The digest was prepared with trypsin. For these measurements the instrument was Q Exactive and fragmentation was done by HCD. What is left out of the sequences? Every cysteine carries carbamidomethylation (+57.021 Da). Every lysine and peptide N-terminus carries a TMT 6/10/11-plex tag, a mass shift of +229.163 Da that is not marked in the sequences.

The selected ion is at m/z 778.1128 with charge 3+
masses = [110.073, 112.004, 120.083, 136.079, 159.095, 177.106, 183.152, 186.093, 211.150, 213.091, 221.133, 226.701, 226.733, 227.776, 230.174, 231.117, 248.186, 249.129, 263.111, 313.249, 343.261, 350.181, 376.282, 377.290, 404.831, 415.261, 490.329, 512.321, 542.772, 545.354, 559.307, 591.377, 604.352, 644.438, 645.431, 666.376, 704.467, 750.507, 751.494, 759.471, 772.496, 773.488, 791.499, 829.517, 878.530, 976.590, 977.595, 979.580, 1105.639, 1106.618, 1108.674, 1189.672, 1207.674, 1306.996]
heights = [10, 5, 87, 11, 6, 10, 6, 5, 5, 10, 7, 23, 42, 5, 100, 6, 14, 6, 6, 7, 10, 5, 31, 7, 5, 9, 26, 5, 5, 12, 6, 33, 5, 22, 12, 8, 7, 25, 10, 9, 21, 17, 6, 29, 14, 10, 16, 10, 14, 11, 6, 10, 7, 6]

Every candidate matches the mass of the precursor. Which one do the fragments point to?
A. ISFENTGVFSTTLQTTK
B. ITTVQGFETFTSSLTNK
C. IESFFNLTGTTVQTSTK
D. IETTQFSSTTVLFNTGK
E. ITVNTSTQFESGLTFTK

B (ITTVQGFETFTSSLTNK). Totals of matched b and y ions: 3 for A, 14 for B, 3 for C, 3 for D and 2 for E.

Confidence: secure, 99%
What each peak is:
376.282 → y1 +K
490.329 → y2 +N
591.377 → y3 +T
704.467 → y4 +L
791.499 → y5 +S
878.530 → y6 +S
979.580 → y7 +T
343.261 → b1 +I
545.354 → b3 +TT
644.438 → b4 +V
772.496 → b5 +Q
829.517 → b6 +G
976.590 → b7 +F
1105.639 → b8 +E
773.488 → y5-H2O
1189.672 → b9-NH3
186.093 → internal-QG
221.133 → internal-TF-CO
231.117 → internal-TF-H2O
249.129 → internal-TF
350.181 → internal-TFT
120.083 → F immonium
230.174 → whole tag
377.290 → y1 iso1
645.431 → b4 iso1